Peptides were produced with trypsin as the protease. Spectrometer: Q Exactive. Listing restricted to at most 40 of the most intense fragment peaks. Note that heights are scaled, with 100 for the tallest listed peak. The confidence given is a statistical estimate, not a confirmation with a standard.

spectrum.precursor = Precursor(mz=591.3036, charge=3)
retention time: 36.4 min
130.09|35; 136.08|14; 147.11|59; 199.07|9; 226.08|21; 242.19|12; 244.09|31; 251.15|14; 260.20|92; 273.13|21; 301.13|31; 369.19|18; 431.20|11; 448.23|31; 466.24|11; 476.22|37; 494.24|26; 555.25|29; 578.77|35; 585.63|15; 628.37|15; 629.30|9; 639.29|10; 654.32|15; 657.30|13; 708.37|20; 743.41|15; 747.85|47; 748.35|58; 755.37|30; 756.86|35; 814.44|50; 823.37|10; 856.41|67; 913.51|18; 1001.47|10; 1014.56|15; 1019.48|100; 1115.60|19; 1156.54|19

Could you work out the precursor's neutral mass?
With 1.00728 as the proton mass, (m/z − 1.00728) × 3 = 1770.889 Da.

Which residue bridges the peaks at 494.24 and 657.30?
They sit 163.06 apart, and that matches tyrosine (Y) (residue mass 163.06).

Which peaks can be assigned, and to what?
147.11: y1 +K
260.20: y2 +I
628.37: y5 +RPD
743.41: y6 +D
814.44: y7 +A
913.51: y8 +V
1014.56: y9 +T
1115.60: y10 +T
708.37: y12²⁺ +HY
244.09: b2 +EN
494.24: b4 +LH
657.30: b5 +Y
756.86: b13²⁺
130.09: y1-NH3
242.19: y2-H2O
226.08: b2-H2O
476.22: b4-H2O
639.29: b5-H2O
747.85: b13-H2O²⁺
466.24: a4
629.30: a5
585.63: precursor-NH3³⁺
251.15: int LH
273.13: int HY-CO
301.13: int HY
369.19: int DRP
136.08: immonium Y
748.35: b13-H2O²⁺ iso1

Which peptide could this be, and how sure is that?
ENLHYTTVADRPDIK, almost certain, 99%